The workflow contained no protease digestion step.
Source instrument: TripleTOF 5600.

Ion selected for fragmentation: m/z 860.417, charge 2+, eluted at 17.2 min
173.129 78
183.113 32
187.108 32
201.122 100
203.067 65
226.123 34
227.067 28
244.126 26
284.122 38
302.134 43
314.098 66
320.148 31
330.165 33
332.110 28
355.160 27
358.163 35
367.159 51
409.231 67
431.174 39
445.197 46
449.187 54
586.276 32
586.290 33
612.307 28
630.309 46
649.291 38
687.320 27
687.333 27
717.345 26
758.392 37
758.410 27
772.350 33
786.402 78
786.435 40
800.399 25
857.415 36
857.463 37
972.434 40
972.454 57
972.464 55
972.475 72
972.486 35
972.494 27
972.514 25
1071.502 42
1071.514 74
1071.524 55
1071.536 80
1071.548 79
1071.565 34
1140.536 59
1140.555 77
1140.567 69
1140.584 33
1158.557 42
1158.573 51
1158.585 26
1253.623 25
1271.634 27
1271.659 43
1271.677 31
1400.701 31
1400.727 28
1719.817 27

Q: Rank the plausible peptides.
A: VTADKDGVADVSIEDSV (confidence 99%)

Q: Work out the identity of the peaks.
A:
| m/z | ion |
|---|---|
| 173.129 | a2 |
| 183.113 | b2-H2O |
| 187.108 | y2-H2O |
| 201.122 | b2 |
| 302.134 | y3-H2O |
| 314.098 | EDS-H2O internal |
| 320.148 | y3 |
| 330.165 | SIE internal |
| 332.110 | EDS internal |
| 358.163 | IED internal |
| 431.174 | y4-H2O |
| 445.197 | SIED internal |
| 449.187 | y4 |
| 612.307 | b6-H2O |
| 630.309 | b6 |
| 649.291 | y6 |
| 687.333 | b7 |
| 758.410 | a8 |
| 786.402 | b8 |
| 972.464 | b10 |
| 1071.536 | b11 |
| 1140.555 | b12-H2O |
| 1158.557 | b12 |
| 1253.623 | b13-H2O |
| 1271.659 | b13 |
| 1400.701 | b14 |

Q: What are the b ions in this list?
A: b2, b6, b7, b8, b10, b11, b12, b13 and b14.

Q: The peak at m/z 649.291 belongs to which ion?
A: m/z 649.291 is assigned as y6, that is, the last 6 residues (SIEDSV), charge 1+.